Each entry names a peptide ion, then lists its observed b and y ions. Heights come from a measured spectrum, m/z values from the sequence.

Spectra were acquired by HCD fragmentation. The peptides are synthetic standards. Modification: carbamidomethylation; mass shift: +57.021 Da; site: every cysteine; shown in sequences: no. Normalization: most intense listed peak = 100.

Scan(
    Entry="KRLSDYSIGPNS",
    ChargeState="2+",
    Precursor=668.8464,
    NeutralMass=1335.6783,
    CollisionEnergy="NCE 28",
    data=[(220.093, 6, "y2"), (285.203, 9, "b2"), (317.146, 70, "y3"), (374.167, 76, "y4"), (487.251, 12, "y5"), (510.777, 8, "b9^2"), (559.304, 13, "b10^2"), (600.346, 25, "b5"), (616.325, 41, "b11^2"), (763.410, 14, "b6"), (850.442, 27, "b7"), (963.526, 100, "b8"), (1020.547, 75, "b9")]
)

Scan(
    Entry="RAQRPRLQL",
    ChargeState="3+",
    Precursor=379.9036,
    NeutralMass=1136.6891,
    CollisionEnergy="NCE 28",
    data=[(132.102, 39, "y1"), (228.146, 22, "b2"), (256.656, 78, "b4^2"), (260.160, 4, "y2"), (305.183, 7, "b5^2"), (313.703, 6, "y5^2"), (356.204, 26, "b3"), (383.233, 19, "b6^2"), (391.753, 4, "y6^2"), (439.775, 100, "b7^2"), (455.783, 11, "y7^2"), (491.301, 61, "y8^2"), (503.805, 11, "b8^2"), (512.305, 7, "b4"), (626.398, 74, "y5"), (765.459, 4, "b6")]
)

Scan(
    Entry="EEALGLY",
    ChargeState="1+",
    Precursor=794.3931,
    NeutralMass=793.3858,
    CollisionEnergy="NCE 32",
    data=[(182.081, 20, "y1"), (259.092, 59, "b2"), (295.165, 21, "y2"), (330.130, 100, "b3"), (352.187, 6, "y3"), (443.214, 7, "b4"), (465.271, 5, "y4"), (500.235, 29, "b5"), (613.319, 6, "b6")]
)

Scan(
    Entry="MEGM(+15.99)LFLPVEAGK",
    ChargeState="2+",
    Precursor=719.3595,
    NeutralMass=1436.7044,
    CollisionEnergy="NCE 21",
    data=[(147.113, 2, "y1"), (204.134, 13, "y2"), (261.090, 27, "b2"), (275.171, 12, "y3"), (318.112, 8, "b3"), (404.214, 11, "y4"), (465.147, 28, "b4"), (503.282, 2, "y5"), (560.807, 3, "y10^2"), (578.231, 29, "b5"), (589.318, 23, "y11^2"), (600.335, 100, "y6"), (653.839, 9, "y12^2"), (713.419, 71, "y7"), (725.300, 32, "b6"), (838.384, 46, "b7"), (860.488, 73, "y8"), (973.572, 41, "y9"), (1034.505, 5, "b9"), (1120.607, 5, "y10"), (1163.547, 7, "b10"), (1177.629, 30, "y11"), (1234.585, 7, "b11"), (1291.606, 2, "b12"), (1306.671, 2, "y12")]
)

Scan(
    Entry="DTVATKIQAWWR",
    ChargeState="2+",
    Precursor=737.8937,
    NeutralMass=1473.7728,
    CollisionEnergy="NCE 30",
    data=[(175.119, 17, "y1"), (217.082, 30, "b2"), (316.150, 40, "b3"), (361.198, 15, "y2"), (387.187, 31, "b4"), (488.235, 19, "b5"), (494.280, 14, "y7^2"), (544.804, 19, "y8^2"), (547.278, 16, "y3"), (580.322, 36, "y9^2"), (616.330, 4, "b6"), (618.315, 28, "y4"), (629.856, 26, "y10^2"), (680.380, 23, "y11^2"), (746.373, 67, "y5"), (857.473, 6, "b8"), (859.457, 100, "y6"), (928.510, 1, "b9"), (987.552, 55, "y7"), (1088.600, 68, "y8"), (1114.589, 3, "b10"), (1159.637, 55, "y9"), (1258.705, 7, "y10")]
)

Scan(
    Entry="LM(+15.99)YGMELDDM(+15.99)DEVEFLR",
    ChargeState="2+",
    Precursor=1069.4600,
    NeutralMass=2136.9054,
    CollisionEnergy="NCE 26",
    data=[(175.119, 28, "y1"), (261.127, 63, "b2"), (288.203, 8, "y2"), (424.190, 12, "b3"), (435.271, 43, "y3"), (564.314, 38, "y4"), (612.252, 9, "b5"), (663.382, 11, "y5"), (741.295, 31, "b6"), (792.425, 7, "y6"), (854.379, 25, "b7"), (939.400, 100, "y15^2"), (969.406, 13, "b8"), (1012.918, 9, "y16^2"), (1054.487, 36, "y8"), (1169.514, 35, "y9"), (1284.541, 96, "y10"), (1397.625, 81, "y11"), (1526.668, 54, "y12"), (1657.708, 10, "y13"), (1714.730, 37, "y14"), (1877.793, 38, "y15")]
)